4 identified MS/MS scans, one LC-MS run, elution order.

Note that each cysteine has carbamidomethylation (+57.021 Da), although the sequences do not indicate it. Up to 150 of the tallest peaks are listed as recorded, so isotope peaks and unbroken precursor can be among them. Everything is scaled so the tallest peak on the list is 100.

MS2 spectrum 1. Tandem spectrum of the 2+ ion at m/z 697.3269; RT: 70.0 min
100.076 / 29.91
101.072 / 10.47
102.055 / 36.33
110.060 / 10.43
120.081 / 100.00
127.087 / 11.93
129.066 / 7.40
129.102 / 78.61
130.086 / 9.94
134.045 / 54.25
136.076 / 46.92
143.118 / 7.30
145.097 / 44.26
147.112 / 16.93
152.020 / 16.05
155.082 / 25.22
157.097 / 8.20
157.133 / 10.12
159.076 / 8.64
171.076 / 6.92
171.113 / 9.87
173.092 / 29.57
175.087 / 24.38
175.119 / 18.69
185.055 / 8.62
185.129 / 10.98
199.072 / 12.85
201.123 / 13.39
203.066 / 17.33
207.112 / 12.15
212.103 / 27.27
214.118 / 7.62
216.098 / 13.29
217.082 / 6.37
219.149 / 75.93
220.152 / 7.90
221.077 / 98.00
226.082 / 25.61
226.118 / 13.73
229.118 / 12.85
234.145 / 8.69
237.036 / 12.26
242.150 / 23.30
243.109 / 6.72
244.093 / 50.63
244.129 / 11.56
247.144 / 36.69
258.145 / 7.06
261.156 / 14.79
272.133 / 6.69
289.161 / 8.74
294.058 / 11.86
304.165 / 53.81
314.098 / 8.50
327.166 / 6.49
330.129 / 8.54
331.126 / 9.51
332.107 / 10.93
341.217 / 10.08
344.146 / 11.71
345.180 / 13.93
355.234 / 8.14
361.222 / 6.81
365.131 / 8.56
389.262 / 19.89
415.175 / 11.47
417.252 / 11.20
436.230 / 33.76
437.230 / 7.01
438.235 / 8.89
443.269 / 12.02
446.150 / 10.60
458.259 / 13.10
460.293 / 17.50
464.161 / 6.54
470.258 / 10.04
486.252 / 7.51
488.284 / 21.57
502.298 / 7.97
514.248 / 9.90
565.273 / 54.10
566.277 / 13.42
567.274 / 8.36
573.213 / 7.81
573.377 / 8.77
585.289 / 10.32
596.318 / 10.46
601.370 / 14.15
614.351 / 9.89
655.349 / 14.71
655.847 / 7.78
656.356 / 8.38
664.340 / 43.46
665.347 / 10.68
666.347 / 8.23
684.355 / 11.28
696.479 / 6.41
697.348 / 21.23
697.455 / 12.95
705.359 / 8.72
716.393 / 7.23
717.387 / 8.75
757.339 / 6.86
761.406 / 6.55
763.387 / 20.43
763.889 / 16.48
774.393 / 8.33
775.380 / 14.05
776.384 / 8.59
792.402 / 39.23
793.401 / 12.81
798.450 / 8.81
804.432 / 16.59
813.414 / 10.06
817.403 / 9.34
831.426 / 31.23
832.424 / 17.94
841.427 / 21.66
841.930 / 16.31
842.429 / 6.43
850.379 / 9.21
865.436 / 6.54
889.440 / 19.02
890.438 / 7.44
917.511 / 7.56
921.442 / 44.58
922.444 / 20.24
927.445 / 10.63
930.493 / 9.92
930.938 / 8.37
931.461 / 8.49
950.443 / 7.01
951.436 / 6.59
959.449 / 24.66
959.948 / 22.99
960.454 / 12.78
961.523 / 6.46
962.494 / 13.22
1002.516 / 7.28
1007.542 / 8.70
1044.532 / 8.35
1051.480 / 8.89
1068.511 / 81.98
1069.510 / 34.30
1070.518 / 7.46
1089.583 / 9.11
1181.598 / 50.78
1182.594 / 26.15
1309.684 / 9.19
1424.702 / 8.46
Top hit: FVGLALDDVNESD
ID confidence: very high
Calculated monoisotopic mass: 1392.6409 Da
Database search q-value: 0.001
From protein: Flavodoxin (PBR_2474, D8DZB4)
Position in protein: 135-147
Specificity: one end was not made by the enzyme
Interpreted peaks: 134.045 -> y1; 221.077 -> y2; 464.161 -> y4; 247.144 -> b2; 304.165 -> b3; 417.252 -> b4; 488.284 -> b5; 601.370 -> b6; 716.393 -> b7; 831.426 -> b8; 930.493 -> b9; 1044.532 -> b10; 203.066 -> y2-H2O; 332.107 -> y3-H2O; 446.150 -> y4-H2O; 813.414 -> b8-H2O; 219.149 -> a2; 460.293 -> a5; 573.377 -> a6; 242.150 -> internal GLA; 330.129 -> internal DDV; 331.126 -> internal NES; 341.217 -> internal VGLA; 344.146 -> internal LDD; 355.234 -> internal GLAL; 102.055 -> Imm-E; 120.081 -> Imm-F; 220.152 -> a2 13C; 832.424 -> b8 13C

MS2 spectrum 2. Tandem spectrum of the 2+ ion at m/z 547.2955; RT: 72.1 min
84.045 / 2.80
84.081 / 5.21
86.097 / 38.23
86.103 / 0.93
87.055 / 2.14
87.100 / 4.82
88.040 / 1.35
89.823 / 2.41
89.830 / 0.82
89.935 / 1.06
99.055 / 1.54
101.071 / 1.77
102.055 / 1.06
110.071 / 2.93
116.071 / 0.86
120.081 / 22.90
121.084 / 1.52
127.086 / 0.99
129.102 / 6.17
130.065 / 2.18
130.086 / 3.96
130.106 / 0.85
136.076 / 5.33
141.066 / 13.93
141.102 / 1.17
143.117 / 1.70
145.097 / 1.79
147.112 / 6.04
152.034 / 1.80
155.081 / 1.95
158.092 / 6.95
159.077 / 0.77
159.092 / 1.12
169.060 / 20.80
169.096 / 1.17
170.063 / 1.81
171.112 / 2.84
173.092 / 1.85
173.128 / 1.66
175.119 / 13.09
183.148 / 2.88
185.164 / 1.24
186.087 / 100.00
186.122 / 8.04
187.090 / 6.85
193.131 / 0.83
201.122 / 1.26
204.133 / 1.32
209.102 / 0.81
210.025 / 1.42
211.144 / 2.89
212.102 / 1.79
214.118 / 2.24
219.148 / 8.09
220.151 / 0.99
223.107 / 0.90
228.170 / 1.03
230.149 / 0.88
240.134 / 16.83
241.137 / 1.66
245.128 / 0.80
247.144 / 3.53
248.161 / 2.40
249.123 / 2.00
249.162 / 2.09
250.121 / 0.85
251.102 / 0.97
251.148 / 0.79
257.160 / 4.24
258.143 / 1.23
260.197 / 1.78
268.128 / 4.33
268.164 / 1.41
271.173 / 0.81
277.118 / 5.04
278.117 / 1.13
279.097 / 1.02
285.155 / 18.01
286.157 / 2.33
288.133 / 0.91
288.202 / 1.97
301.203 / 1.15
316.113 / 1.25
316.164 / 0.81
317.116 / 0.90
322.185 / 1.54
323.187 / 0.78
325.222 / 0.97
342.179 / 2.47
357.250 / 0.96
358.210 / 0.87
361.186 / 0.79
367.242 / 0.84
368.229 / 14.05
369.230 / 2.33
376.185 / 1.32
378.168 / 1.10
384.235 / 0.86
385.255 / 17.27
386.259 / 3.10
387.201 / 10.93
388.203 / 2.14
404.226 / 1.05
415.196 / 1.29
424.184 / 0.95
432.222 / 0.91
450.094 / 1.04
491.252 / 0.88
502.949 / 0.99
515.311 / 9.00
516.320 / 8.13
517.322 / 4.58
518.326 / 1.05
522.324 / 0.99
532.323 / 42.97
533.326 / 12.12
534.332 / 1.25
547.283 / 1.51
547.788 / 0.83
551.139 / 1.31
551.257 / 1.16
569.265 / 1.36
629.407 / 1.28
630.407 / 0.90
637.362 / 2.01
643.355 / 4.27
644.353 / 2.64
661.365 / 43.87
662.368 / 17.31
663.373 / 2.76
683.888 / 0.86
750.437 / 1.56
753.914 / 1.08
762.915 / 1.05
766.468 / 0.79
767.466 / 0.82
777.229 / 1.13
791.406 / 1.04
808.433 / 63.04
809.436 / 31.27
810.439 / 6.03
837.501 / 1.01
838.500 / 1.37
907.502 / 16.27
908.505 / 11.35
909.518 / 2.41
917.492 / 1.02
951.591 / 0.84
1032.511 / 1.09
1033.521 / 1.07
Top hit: ANVFEFPLR via the M+1 peak
ID confidence: very high
Calculated monoisotopic mass: 1091.5764 Da
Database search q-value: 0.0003
From protein: CarboxypepD_reg-like domain-containing protein (PBR_2857, D8DTA4)
Position in protein: 528-536
Interpreted peaks: 175.119 -> y1; 288.202 -> y2; 385.255 -> y3; 532.323 -> y4; 661.365 -> y5; 808.433 -> y6; 907.502 -> y7; 186.087 -> b2; 285.155 -> b3; 432.222 -> b4; 271.173 -> y2-NH3; 367.242 -> y3-H2O; 368.229 -> y3-NH3; 643.355 -> y5-H2O; 791.406 -> y6-NH3; 169.060 -> b2-NH3; 268.128 -> b3-NH3; 415.196 -> b4-NH3; 158.092 -> a2; 257.160 -> a3; 404.226 -> a4; 183.148 -> internal PL-CO; 186.122 -> internal NV-CO; 211.144 -> internal PL; 214.118 -> internal NV; 219.148 -> internal VF-CO; 245.128 -> internal FP; 247.144 -> internal VF; 249.123 -> internal FE-CO; 277.118 -> internal FE; 358.210 -> internal FPL; 361.186 -> internal NVF; 376.185 -> internal VFE; 424.184 -> internal FEF; 84.045 -> Imm-E-H2O; 86.097 -> Imm-L/I; 87.055 -> Imm-N; 102.055 -> Imm-E; 120.081 -> Imm-F; 87.100 -> Imm-L/I 13C; 121.084 -> Imm-F 13C; 170.063 -> b2-NH3 13C; 187.090 -> b2 13C; 220.151 -> internal VF-CO 13C; 286.157 -> b3 13C; 369.230 -> y3-NH3 13C; 386.259 -> y3 13C; 533.326 -> y4 13C; 534.332 -> y4 13C2; 644.353 -> y5-H2O 13C; 662.368 -> y5 13C; 663.373 -> y5 13C2; 809.436 -> y6 13C; 810.439 -> y6 13C2; 908.505 -> y7 13C

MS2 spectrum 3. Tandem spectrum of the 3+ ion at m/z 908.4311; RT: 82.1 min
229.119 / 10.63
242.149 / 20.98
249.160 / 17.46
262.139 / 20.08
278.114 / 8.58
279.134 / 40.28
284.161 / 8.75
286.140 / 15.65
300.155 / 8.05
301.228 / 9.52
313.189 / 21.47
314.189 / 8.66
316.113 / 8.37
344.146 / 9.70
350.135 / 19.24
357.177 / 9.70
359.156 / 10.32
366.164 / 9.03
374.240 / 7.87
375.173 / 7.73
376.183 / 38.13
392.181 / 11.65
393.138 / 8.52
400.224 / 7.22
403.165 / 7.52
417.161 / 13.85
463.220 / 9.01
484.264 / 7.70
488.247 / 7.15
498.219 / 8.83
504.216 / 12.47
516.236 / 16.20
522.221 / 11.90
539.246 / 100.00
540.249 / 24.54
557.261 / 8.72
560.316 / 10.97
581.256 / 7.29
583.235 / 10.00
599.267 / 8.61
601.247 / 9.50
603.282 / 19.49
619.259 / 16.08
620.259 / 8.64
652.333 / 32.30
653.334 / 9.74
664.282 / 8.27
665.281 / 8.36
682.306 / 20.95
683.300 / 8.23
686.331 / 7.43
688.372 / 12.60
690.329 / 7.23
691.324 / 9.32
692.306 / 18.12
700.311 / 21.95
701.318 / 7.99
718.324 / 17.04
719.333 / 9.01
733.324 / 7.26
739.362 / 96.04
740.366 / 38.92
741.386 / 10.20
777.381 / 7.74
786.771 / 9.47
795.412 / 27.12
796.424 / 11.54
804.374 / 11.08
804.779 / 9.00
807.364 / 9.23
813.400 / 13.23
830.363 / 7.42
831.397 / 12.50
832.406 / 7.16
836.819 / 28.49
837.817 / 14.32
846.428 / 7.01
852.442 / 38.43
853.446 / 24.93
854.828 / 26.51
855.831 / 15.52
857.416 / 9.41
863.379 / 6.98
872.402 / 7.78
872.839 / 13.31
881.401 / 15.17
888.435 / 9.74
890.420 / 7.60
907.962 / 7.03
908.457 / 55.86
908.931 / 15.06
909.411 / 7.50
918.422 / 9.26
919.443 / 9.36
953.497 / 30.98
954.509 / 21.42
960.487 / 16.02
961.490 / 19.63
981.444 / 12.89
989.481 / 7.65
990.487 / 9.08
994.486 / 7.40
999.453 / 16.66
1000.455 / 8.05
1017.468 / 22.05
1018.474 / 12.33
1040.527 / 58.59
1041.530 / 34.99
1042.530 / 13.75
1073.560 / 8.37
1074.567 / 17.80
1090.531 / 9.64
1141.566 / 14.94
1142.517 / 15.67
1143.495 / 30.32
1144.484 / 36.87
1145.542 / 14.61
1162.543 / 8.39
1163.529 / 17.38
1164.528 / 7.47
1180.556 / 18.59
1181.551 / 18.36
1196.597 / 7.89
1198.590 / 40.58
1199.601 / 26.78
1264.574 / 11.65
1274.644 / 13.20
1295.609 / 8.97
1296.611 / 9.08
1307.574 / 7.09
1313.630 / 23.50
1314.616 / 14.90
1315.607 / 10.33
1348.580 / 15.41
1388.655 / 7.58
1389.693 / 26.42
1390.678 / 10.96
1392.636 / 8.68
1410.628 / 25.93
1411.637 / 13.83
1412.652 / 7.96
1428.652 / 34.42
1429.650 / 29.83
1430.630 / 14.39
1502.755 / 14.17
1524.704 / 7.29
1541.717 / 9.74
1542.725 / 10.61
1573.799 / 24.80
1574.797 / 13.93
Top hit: TTTAEDVLGEYLDDGTSTLSIYNDK via the M+2 peak
ID confidence: very high
Calculated monoisotopic mass: 2720.2552 Da
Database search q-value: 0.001
From protein: Outer membrane protein SusC (PBR_1234, D8E073)
Position in protein: 281-305
Interpreted peaks: 262.139 -> y2; 376.183 -> y3; 539.246 -> y4; 652.333 -> y5; 739.362 -> y6; 852.442 -> y7; 953.497 -> y8; 1040.527 -> y9; 1141.566 -> y10; 1198.590 -> y11; 1313.630 -> y12; 1428.652 -> y13; 1541.717 -> y14; 619.259 -> b6; 718.324 -> b7; 831.397 -> b8; 888.435 -> b9; 1017.468 -> b10; 1180.556 -> b11; 359.156 -> y3-NH3; 522.221 -> y4-NH3; 1295.609 -> y12-H2O; 1296.611 -> y12-NH3; 1410.628 -> y13-H2O; 1524.704 -> y14-NH3; 286.140 -> b3-H2O; 357.177 -> b4-H2O; 601.247 -> b6-H2O; 700.311 -> b7-H2O; 813.400 -> b8-H2O; 999.453 -> b10-H2O; 1162.543 -> b11-H2O; 690.329 -> a7; 989.481 -> a10; 229.119 -> internal LD; 278.114 -> internal YN; 300.155 -> internal LGE; 316.113 -> internal AED; 344.146 -> internal EDV; 350.135 -> internal GEY; 392.181 -> internal YLD; 393.138 -> internal YND; 417.161 -> internal TAED; 463.220 -> internal LGEY; 540.249 -> y4 13C; 620.259 -> b6 13C; 653.334 -> y5 13C; 701.318 -> b7-H2O 13C; 719.333 -> b7 13C; 740.366 -> y6 13C; 832.406 -> b8 13C; 853.446 -> y7 13C; 990.487 -> a10 13C; 1000.455 -> b10-H2O 13C; 1018.474 -> b10 13C; 1041.530 -> y9 13C; 1042.530 -> y9 13C2; 1181.551 -> b11 13C; 1199.601 -> y11 13C; 1411.637 -> y13-H2O 13C; 1412.652 -> y13-H2O 13C2; 1429.650 -> y13 13C; 1542.725 -> y14 13C

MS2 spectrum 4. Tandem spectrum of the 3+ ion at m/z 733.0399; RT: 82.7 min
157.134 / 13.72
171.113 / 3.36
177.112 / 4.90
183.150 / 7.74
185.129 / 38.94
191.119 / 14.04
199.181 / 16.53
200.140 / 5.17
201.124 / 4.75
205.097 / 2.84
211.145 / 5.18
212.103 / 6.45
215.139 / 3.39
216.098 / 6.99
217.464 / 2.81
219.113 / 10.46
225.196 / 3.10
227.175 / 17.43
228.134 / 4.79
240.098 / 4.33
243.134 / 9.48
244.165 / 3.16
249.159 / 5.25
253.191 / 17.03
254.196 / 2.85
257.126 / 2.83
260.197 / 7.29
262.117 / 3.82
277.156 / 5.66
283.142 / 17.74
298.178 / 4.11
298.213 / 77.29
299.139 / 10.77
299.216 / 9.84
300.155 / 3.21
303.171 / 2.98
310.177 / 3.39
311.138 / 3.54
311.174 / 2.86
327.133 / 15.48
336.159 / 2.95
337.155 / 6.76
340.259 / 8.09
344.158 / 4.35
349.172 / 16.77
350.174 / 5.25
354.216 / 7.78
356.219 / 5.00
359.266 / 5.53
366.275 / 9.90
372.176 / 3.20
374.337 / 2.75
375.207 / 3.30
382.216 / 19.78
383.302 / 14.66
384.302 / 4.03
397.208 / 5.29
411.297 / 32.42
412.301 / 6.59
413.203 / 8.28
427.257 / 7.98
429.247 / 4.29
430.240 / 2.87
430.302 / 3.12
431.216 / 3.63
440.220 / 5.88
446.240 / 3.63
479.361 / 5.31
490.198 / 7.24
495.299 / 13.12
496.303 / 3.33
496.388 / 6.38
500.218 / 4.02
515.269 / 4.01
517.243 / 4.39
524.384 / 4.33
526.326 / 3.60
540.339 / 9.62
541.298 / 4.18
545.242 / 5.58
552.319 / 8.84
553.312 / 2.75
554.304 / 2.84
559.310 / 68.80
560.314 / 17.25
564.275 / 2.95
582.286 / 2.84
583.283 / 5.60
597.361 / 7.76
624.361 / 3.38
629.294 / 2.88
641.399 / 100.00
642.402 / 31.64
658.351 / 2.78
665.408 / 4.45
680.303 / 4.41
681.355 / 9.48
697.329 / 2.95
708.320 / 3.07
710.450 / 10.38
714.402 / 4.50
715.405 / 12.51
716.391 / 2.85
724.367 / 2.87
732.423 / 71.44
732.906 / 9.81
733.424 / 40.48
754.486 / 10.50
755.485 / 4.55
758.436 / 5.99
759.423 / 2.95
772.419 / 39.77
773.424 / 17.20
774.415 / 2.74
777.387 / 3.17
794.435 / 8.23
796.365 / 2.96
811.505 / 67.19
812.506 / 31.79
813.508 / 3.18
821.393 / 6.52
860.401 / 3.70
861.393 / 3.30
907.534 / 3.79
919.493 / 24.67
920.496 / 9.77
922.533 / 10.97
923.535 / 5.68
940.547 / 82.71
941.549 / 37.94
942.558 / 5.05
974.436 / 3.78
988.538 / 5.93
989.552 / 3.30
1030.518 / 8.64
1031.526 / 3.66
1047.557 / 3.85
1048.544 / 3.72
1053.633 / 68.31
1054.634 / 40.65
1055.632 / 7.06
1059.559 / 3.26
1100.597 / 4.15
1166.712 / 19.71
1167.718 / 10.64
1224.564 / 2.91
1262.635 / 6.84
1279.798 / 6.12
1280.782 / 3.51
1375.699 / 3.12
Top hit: AFYYYLLSQQFGGVPISDK via the M+1 peak
ID confidence: very high
Calculated monoisotopic mass: 2195.0939 Da
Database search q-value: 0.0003
From protein: RagB/SusD domain protein (PBR_0731, D8DT52)
Position in protein: 140-158
Interpreted peaks: 349.172 -> y3; 559.310 -> y5; 715.405 -> y7; 772.419 -> y8; 919.493 -> y9; 1047.557 -> y10; 1262.635 -> y12; 1375.699 -> y13; 219.113 -> b2; 545.242 -> b4; 821.393 -> b6; 541.298 -> y5-H2O; 1030.518 -> y10-NH3; 515.269 -> y10-H2O++; 191.119 -> a2; 517.243 -> a4; 350.174 -> y3 13C; 560.314 -> y5 13C; 773.424 -> y8 13C; 920.496 -> y9 13C; 1031.526 -> y10-NH3 13C

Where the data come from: The sample derives from Segatella baroniae B14. Experimental condition: strain: B14; material: cells; medium: M2-B. The protease here was trypsin. Acquired on Q Exactive HF with HCD.